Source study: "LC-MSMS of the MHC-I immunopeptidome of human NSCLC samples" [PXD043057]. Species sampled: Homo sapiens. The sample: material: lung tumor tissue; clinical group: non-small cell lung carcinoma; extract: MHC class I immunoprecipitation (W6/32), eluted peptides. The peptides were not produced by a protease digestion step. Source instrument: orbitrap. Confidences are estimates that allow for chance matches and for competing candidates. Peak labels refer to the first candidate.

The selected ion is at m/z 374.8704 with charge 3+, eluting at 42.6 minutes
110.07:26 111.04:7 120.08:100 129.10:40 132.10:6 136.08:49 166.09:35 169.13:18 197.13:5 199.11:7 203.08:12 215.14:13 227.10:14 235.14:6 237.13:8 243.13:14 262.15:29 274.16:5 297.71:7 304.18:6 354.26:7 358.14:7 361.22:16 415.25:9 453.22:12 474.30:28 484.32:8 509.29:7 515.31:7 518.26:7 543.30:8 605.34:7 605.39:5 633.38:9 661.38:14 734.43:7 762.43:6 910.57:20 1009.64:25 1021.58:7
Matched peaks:
- y1, 132.10
- y4, 474.30
- y5, 605.34
- b4, 518.26
- b2-H2O, 274.16
- a3, 361.22
- Y immonium, 136.08
Match: KYPEMVSRI
Estimated probability: 0.90
Next best: none close
Mods: none; Precursor error: -0.8 ppm; Explained intensity: 19%; Source protein: Mast cell carboxypeptidase A (CPA3, P15088); Position in protein: 135-143; Order not fixed by the main ion series: K1-E4, V6-R8